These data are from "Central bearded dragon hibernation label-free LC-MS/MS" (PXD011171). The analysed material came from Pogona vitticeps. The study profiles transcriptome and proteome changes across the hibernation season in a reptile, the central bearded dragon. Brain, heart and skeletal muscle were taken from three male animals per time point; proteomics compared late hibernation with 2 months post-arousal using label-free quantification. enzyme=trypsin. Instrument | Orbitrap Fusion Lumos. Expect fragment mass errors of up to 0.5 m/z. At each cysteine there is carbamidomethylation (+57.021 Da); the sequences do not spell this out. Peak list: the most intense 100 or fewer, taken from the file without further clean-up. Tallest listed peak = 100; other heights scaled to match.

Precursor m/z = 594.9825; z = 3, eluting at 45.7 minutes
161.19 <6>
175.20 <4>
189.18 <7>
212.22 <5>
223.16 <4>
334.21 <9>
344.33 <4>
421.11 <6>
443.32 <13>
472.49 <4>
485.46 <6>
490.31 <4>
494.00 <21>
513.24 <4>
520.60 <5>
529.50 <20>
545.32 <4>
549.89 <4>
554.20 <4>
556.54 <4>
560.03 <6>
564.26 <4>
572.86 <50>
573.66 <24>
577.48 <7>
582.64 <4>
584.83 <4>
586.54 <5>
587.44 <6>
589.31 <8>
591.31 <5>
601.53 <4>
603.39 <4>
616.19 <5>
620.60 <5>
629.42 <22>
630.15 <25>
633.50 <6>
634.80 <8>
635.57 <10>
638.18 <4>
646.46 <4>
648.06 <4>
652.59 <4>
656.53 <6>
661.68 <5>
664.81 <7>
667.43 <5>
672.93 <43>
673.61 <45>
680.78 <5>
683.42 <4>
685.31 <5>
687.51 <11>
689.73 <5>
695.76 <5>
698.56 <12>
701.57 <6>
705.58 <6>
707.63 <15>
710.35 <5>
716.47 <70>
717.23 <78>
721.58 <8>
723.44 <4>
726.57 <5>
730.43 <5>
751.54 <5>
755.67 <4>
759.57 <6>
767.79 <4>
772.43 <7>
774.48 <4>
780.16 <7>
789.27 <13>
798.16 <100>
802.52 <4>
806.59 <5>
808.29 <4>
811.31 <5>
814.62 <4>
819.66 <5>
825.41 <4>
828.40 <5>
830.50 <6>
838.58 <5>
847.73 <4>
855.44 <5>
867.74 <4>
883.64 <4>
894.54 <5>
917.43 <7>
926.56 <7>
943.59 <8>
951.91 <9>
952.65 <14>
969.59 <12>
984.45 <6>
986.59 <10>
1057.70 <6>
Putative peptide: STYSSLSAPVSSVSVRR
How sure: near certain, 99%
Could also be: -
Modified residues: none
Molecular formula: C75H127N23O27
Precursor error: -0.8 ppm
Explained intensity: 41%
Bonds covered: 9 of 16
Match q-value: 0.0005
Protein's organism: Pogona vitticeps
Order taken from the database: S1-T2, V10-R16
Peak identities: y15^2 = 798.16, y14^2 = 716.47, y11^2 = 572.86, y13^2 = 672.93, y12^2 = 629.42, y9^2 = 494.00, y10^2 = 529.50, y14-18^2 = 707.63, y15-18^2 or y15-17^2 = 789.27, y9-17 = 969.59, y9 = 986.59, b3-18 = 334.21, precursor-18^3 = 589.31, b2 = 189.18, y10 = 1057.70, b9 = 894.54, y1 = 175.20